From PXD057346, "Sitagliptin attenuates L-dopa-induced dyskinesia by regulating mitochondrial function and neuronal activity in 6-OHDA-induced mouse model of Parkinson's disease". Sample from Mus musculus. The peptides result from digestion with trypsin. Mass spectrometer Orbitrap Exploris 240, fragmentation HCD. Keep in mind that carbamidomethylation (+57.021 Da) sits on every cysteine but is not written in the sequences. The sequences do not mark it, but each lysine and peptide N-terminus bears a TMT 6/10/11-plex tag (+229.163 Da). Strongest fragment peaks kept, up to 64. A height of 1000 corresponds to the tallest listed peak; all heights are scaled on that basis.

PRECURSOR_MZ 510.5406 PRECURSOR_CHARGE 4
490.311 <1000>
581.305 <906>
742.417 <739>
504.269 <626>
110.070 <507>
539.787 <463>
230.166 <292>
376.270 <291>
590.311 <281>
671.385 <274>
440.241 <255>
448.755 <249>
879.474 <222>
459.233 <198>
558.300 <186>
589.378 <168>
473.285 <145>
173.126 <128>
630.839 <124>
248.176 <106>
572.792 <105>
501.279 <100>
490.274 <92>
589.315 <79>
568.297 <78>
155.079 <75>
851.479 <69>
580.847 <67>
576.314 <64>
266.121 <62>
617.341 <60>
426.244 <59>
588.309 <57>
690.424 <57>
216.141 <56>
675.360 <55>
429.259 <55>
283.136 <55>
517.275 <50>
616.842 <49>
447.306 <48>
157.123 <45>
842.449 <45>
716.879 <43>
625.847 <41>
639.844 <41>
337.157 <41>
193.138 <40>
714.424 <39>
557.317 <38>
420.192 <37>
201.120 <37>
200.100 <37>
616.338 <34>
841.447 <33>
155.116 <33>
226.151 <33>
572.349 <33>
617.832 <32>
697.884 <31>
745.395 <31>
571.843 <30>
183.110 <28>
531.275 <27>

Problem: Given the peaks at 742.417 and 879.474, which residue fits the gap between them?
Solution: The distance between the peaks is 137.057, which fits the residue mass of histidine (H), 137.059.

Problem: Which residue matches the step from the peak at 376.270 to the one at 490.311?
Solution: Difference 114.041, in line with asparagine (N) (residue mass 114.043).

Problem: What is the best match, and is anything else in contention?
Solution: NDVLAHQATVATVNK
Assignment confidence: 99%
Runners-up: none

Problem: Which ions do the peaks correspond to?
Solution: y2+ = 490.311 | b9-H2O++ = 581.305 | b5+ = 742.417 | b7++ = 504.269 | immonium H = 110.070 | b8++ = 539.787 | cleaved tag = 230.166 | y1+ = 376.270 | b9++ = 590.311 | b4+ = 671.385 | b6++ = 440.241 | b6+ = 879.474 | b2+ = 459.233 | b3+ = 558.300 | y3+ = 589.378 | y2-NH3+ = 473.285 | int TV-CO = 173.126 | b10-H2O++ = 630.839 | a6+ = 851.479 | int HQ = 266.121 | y4+ = 690.424 | b11++ = 675.360 | b12-H2O++ = 716.879 | b10++ = 639.844 | int AHQ = 337.157 | a5+ = 714.424 | int TV = 201.120 | int QA = 200.100 | y3-NH3+ = 572.349 | int TV-H2O = 183.110 | b8-NH3++ = 531.275

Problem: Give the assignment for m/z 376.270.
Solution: mz=376.270; ion=y1+; description=the last residue (K), charge 1+

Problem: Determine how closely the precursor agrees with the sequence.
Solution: Expected m/z 510.5467; deviation -11.9 ppm.